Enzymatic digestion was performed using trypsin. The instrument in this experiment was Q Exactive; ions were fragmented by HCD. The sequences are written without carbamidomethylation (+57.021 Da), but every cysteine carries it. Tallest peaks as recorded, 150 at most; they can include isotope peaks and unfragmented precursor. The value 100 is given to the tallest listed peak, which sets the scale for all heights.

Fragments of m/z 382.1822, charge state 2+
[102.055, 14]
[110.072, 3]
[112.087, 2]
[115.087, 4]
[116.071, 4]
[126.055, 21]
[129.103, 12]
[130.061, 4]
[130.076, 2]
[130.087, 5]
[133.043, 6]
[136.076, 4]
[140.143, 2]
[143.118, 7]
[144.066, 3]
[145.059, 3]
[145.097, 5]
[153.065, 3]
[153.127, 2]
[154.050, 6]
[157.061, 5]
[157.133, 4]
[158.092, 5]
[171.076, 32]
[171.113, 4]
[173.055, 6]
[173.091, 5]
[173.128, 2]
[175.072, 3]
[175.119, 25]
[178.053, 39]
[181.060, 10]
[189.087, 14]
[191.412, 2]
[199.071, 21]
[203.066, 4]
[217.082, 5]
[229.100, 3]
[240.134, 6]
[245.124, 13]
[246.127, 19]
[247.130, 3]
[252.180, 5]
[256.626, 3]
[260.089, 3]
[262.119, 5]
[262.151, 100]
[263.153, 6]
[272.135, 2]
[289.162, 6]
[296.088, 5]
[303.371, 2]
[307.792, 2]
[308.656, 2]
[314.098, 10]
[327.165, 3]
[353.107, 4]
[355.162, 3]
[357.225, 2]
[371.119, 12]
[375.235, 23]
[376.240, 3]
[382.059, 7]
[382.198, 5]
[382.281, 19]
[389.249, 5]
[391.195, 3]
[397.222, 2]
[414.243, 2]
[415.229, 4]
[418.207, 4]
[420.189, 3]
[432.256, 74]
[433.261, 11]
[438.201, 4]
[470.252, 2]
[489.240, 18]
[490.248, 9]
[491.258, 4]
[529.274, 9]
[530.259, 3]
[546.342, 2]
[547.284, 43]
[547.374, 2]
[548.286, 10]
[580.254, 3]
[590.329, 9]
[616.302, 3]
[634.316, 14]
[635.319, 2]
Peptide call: ESDGLSR (confident)
Modifications: none; Chemical formula: C29H50N10O14; Calculated monoisotopic mass: 762.3508 Da; Matched intensity: 57%; Cleavages seen: 6 of 6; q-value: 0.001; Order not shown by the fragments: none
Interpreted peaks:
- 262.151: y2
- 432.256: y4
- 547.284: y5
- 175.119: y1
- 375.235: y3
- 199.071: b2-H2O
- 189.087: a2
- 102.055: a1
- 634.316: y6
- 245.124: y2-NH3
- 371.119: b4-H2O
- 433.261: y4 isotope
- 314.098: b3-H2O
- 548.286: y5 isotope
- 529.274: y5-H2O
- 143.118: int GL-CO
- 173.055: int DG
- 263.153: y2 isotope
- 158.092: y1-NH3
- 217.082: b2
- 415.229: y4-NH3
- 203.066: int SD
- 171.113: int GL
- 260.089: int SDG
- 530.259: y5-NH3
- 616.302: y6-H2O
- 175.072: int SD-CO
- 145.059: int DG-CO
- 376.240: y3 isotope
- 414.243: y4-H2O
- 635.319: y6 isotope
- 112.087: immonium R-NH3
- 357.225: y3-H2O
- 308.656: y6-H2O++